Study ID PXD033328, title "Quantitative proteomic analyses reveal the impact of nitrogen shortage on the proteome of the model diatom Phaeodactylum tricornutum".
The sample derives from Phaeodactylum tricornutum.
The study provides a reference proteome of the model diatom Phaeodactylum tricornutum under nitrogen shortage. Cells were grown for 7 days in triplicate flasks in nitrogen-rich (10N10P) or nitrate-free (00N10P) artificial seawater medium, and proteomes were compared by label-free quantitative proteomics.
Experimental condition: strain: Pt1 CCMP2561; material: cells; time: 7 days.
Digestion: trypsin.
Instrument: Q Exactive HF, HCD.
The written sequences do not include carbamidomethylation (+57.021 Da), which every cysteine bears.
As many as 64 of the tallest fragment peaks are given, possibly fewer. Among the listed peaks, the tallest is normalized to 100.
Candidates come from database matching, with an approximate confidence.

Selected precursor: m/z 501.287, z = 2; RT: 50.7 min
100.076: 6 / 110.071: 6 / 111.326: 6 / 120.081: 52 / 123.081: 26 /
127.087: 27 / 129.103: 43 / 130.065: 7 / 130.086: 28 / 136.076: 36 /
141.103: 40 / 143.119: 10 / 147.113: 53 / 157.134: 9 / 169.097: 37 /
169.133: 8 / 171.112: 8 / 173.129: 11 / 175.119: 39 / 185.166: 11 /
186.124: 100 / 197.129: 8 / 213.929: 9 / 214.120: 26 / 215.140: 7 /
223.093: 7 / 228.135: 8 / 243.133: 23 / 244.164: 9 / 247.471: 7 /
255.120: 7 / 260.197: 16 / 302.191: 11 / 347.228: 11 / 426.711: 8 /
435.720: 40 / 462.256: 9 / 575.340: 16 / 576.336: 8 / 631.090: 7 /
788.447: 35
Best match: NVGGVLDSLK - confident, 99%
Modifications: none; Elemental formula: C43H76N12O15; Calculated monoisotopic mass: 1000.5553 Da; Organism: Phaeodactylum tricornutum; Measured neutral mass: 1000.559 Da
Peak identities: y1 at 147.113; y2 at 260.197; y3 at 347.228; y4 at 462.256; y5 at 575.340; y8 at 788.447; b2 at 214.120; y1-H2O at 129.103; y1-NH3 at 130.086; a2 at 186.124